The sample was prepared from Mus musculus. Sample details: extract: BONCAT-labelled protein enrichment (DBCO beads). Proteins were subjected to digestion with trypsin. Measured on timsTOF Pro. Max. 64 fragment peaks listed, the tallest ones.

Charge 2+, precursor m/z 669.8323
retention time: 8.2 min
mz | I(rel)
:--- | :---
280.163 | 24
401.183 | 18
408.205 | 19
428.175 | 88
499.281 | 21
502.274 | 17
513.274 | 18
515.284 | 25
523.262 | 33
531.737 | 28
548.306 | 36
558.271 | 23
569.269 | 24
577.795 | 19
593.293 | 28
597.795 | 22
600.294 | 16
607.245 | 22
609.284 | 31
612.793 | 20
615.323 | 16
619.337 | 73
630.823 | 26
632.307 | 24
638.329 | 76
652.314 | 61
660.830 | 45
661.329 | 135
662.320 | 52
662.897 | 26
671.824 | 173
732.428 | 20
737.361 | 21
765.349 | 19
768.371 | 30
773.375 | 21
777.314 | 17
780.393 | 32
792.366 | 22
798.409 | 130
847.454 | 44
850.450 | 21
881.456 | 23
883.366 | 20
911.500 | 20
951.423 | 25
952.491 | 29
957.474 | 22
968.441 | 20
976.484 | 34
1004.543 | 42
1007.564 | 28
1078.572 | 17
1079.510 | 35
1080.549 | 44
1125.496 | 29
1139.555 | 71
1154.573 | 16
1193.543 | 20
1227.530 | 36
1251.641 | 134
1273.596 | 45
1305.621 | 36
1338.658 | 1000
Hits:
* SPENISHADQLK (99%)
Mods: none | Calculated monoisotopic mass: 1337.6575 Da | Share of listed intensity explained: 22% | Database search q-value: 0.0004 | Taxon: Mus musculus | Measured neutral mass: 1337.650 Da | Stretches of unproven order: S6-H7, A8-D9, Q10-K12
Explained peaks: b4 428.175; y9^2+ 513.274; b10-NH3^2+ 531.737; y10^2+ 577.795; parent-H2O^2+ 660.830; parent-NH3^2+ 661.329; a7 737.361; b7 765.349; y7-H2O 780.393; y7 798.409; y8 911.500; b9 951.423; y10 1154.573; y11 1251.641